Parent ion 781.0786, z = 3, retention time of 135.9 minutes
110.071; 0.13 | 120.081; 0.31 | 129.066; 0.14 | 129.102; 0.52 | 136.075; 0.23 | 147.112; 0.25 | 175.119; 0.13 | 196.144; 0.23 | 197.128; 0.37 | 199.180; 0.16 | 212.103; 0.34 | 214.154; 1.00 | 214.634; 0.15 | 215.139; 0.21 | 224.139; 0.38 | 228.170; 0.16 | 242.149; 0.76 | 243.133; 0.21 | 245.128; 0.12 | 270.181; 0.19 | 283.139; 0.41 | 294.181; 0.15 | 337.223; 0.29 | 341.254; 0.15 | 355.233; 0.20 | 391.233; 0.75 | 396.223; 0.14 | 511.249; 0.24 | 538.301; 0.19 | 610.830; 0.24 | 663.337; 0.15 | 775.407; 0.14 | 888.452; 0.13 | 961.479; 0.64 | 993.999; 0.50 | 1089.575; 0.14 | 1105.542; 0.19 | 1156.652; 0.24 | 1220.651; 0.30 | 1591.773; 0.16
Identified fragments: none made
Proposed peptides: unidentified
Observed mass: 2340.214 Da

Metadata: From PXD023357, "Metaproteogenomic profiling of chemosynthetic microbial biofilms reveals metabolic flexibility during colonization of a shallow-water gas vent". Sample conditions: organism: microbial mat metagenome (Epsilon- and Gammaproteobacteria); material: filamentous microbial biofilm; setting: shallow-water marine gas vent, about 3 m depth; extract: total protein, Laemmli buffer and urea, in-gel trypsin digest; method: label-free nanoLC-MS/MS, C18, Q Exactive HF, data-dependent acquisition. enzyme=trypsin.